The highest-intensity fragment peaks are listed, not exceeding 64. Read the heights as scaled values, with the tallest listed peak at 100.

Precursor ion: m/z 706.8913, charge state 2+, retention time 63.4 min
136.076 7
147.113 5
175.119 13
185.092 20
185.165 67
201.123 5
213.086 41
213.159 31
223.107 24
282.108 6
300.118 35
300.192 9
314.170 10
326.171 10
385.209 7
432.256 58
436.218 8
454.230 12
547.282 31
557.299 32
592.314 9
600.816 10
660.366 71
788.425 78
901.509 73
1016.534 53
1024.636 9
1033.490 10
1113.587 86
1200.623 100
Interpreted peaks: 175.119: y(1); 432.256: y(4); 547.282: y(5); 660.366: y(6); 788.425: y(7); 901.509: y(8); 1016.534: y(9); 1113.587: y(10); 557.299: y(10)++; 1200.623: y(11); 600.816: y(11)++; 213.159: b(2); 300.192: b(3); 185.165: a(2); 185.092: internal SP; 213.086: internal PD; 282.108: internal SPD-H2O; 300.118: internal SPD; 326.171: internal PDL; 454.230: internal PDLQ
Proposed sequence: IVSPDLQLDASVR
Confidence in the match: 0.99
Elemental formula: C61H105N17O21; Precursor mass error: +0.7 ppm; Explained intensity: 90%; Source protein: Titin (Ttn, A2ASS6); Protein positions: 18308-18320; Neutral mass: 1411.768 Da; Stretches of unproven order: I1-V2, A10-V12

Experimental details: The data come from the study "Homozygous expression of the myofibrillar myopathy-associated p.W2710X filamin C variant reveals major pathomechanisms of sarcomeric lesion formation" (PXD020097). Species sampled: Mus musculus. Peptides were generated by digestion with trypsin. Tandem mass spectra were obtained on Q Exactive.